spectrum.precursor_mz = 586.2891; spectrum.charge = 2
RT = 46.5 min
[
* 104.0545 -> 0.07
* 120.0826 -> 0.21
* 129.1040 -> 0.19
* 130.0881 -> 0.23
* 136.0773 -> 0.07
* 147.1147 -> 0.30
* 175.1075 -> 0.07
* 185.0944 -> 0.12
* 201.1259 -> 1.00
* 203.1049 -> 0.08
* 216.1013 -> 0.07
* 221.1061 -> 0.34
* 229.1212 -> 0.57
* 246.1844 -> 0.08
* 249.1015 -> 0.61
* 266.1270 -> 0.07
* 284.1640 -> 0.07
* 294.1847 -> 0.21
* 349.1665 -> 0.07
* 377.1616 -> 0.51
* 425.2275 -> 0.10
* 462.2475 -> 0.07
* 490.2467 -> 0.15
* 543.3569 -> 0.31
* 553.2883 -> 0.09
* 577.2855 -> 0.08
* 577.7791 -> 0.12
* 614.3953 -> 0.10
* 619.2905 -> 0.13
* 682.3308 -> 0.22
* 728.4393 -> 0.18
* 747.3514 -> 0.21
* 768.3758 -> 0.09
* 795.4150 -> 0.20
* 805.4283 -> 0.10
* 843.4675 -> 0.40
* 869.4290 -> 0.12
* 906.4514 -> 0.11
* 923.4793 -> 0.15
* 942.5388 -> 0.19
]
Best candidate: (pyro)-QHQIEQMFK
Confidence: 99%
Close rivals: none
Elemental formula: C52H78N14O15S
Monoisotopic mass: 1170.5492 Da
Mass error: +12.3 ppm
Explained intensity: 54%
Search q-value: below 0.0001
Precursor neutral mass: 1170.564 Da
Fragment assignments: y1 147.11, y2 294.18, y3 425.23, y4 553.29, y5 682.33, y6 795.42, y7 923.48, b2 249.10, b3 377.16, b4 490.25, b5 619.29, b6 747.35, y1-H2O 129.10, y1-NH3 130.09, y7-NH3 906.45, a2 221.11, a3 349.17, precursor-H2O++ 577.29, precursor-NH3++ 577.78, HQ internal 266.13, imm. M 104.05, imm. F 120.08
Likely co-fragmented peptide: DLVDNAPSIVK, 2+, precursor 585.83. Ions: b2 229.12, y2 246.18, y5 543.36, y6 614.40, y7 728.44, y8 843.47, y9 942.54

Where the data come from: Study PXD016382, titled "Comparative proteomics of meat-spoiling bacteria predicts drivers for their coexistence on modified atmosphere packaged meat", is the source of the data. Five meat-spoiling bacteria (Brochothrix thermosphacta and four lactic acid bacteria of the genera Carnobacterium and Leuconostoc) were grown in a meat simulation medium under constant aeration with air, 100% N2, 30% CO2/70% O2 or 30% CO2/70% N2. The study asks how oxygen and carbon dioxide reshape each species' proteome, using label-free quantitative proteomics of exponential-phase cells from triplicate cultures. Sample conditions: material: bacterial cells; medium: meat simulation medium; time: exponential growth phase. The enzyme used for digestion was trypsin. Tandem mass spectra were obtained on Q Exactive HF-X by means of HCD fragmentation.